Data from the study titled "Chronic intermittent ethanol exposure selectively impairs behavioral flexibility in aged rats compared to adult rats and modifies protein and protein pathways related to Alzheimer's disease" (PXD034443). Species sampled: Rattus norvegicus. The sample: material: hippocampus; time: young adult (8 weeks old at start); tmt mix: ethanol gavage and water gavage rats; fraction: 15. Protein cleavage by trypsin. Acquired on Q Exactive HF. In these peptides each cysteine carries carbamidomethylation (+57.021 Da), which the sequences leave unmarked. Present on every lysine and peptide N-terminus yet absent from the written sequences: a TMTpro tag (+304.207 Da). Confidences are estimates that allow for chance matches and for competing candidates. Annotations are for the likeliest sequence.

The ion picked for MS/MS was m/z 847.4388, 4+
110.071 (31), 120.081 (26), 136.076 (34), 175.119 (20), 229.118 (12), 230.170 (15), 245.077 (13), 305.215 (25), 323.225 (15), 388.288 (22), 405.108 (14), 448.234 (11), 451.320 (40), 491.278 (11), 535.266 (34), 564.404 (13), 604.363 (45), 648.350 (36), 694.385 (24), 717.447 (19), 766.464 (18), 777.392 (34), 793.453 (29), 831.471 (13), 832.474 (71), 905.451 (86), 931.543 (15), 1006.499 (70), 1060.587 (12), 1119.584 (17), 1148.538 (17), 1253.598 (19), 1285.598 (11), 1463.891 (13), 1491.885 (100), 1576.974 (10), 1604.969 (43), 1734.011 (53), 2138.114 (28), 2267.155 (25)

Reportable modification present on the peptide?
No reportable modification.

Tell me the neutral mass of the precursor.
Applying (m/z − 1.00728) × 4 yields 3385.726 Da.

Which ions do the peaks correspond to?
175.119  y1 +R
448.234  y3 +CL
535.266  y4 +S
648.350  y5 +I
777.392  y6 +E
905.451  y8 +GA
1006.499  y9 +T
1119.584  y10 +L
491.278  b2 +EG
604.363  b3 +L
717.447  b4 +L
832.474  b5 +D
931.543  b6 +V
1060.587  b7 +E
229.118  internal LD
245.077  internal ED
405.108  internal CED
305.215  cleaved tag

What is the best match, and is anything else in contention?
EGLLDVEKLECEDELTGAEISCLR
Match probability: 0.99
Close rivals: none found

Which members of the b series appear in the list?
b2, b3, b4, b5, b6 and b7.

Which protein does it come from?
Guanylate cyclase soluble subunit beta-1 (Gucy1b1, P20595), residues 282 to 305.

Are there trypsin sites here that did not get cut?
Cleavage did not occur after K8; the total is 1.